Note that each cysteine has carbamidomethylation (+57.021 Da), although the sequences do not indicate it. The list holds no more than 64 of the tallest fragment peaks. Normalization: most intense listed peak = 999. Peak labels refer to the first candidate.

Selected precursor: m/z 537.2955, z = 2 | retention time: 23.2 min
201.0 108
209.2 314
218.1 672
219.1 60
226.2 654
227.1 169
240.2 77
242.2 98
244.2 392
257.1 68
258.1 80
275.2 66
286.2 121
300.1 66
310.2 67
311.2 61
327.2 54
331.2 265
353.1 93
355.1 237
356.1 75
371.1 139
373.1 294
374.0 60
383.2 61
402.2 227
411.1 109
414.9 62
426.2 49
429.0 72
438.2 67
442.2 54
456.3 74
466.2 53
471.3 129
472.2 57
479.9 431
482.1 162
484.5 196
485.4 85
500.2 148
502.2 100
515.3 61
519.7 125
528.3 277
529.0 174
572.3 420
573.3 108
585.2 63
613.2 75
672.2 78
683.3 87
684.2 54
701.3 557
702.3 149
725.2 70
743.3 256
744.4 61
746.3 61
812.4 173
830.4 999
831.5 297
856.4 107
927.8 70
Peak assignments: 218.1: y2; 331.2: y3; 402.2: y4; 515.3: y5; 258.1: y5²⁺; 572.3: y6; 701.3: y7; 830.4: y8; 479.9: y9²⁺; 244.2: b2; 373.1: b3; 502.2: b4; 672.2: b6; 743.3: b7; 856.4: b8; 201.0: y2-NH3; 683.3: y7-H2O; 812.4: y8-H2O; 226.2: b2-H2O; 355.1: b3-H2O; 725.2: b7-H2O; 528.3: prec-H2O²⁺; 374.0: b3 M+1; 573.3: y6 M+1; 702.3: y7 M+1; 744.4: b7 M+1; 831.5: y8 M+1
Possible peptides:
* DKEEGLAIAK, 99%
PTMs: none; Explained intensity: 67%; Bonds covered: 8 of 9; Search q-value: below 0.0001; Species: Bacillus subtilis; Observed mass: 1072.576 Da

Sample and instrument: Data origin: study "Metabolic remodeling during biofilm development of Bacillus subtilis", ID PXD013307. Organism(s): Bacillus subtilis subsp. subtilis NCIB 3610 = ATCC 6051 = DSM 10. Protein digestion was performed with trypsin. Dissociation method: HCD. Fragment m/z values are accurate only to about 0.5.